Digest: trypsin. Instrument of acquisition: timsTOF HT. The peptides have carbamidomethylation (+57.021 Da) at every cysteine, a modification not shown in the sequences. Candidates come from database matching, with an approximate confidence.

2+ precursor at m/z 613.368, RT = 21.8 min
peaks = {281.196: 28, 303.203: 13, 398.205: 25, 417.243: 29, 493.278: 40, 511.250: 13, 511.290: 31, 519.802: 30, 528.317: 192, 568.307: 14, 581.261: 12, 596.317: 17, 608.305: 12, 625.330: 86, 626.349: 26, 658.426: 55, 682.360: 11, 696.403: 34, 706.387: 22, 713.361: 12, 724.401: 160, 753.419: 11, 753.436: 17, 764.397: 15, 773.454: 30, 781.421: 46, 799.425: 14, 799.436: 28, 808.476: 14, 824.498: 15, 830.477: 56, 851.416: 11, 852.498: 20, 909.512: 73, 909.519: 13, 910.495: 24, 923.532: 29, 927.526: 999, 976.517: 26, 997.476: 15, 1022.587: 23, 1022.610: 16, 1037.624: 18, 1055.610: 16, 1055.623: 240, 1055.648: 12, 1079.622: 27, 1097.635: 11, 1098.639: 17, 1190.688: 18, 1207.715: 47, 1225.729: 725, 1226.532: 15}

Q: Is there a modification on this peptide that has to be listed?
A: None.

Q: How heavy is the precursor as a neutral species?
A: The neutral mass is 1224.721 Da, from (m/z − 1.00728) × 2.

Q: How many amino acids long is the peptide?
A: Length: 12 residues.

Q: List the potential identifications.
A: GLKPGDKINVGK
ID confidence: confident, 99%

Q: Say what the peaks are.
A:
m/z 303.203: y3 +VGK
m/z 417.243: y4 +N
m/z 658.426: y6 +KI
m/z 773.454: y7 +D
m/z 830.477: y8 +G
m/z 927.526: y9 +P
m/z 1055.623: y10 +K
m/z 528.317: y10++
m/z 568.307: b6
m/z 696.403: b7 +K
m/z 923.532: b9 +IN
m/z 1022.610: b10 +V
m/z 1079.622: b11 +G
m/z 909.512: y9-H2O
m/z 910.495: y9-NH3
m/z 519.802: y10-NH3++
m/z 281.196: b3-H2O
m/z 1225.729: p
m/z 398.205: internal KPGD
m/z 511.290: internal PGDKI
m/z 625.330: internal PGDKIN